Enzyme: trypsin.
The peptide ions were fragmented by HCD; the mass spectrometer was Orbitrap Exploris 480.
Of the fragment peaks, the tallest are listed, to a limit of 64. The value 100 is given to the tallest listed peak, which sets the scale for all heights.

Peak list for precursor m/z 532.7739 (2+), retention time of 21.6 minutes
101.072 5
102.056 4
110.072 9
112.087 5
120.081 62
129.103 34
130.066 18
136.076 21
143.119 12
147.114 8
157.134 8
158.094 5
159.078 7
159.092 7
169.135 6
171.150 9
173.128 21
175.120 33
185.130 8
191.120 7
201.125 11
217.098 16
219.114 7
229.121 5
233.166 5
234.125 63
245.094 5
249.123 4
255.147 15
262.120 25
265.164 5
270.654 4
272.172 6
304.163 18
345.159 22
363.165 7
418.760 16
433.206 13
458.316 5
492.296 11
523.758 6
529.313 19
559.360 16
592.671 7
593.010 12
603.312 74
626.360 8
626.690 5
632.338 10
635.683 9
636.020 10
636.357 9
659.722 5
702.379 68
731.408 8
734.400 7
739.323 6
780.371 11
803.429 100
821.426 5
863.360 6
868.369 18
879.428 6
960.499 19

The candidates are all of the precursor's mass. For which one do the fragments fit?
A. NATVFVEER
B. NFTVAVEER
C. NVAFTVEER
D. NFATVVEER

Answer: B
The counts of b and y ions that match are 4 for A, 9 for B, 4 for C and 6 for D.

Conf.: high, 99%
Fragment matches: {"175.12": "y1", "304.16": "y2", "433.21": "y3", "603.31": "y5", "702.38": "y6", "803.43": "y7", "262.12": "b2", "363.17": "b3", "632.34": "b6", "158.09": "y1-NH3", "245.09": "b2-NH3", "345.16": "b3-H2O", "234.13": "a2", "173.13": "internal-TV-CO", "201.13": "internal-TV", "229.12": "internal-VE", "249.12": "internal-FT", "102.06": "imm. E", "112.09": "imm. R-NH3", "120.08": "imm. F"}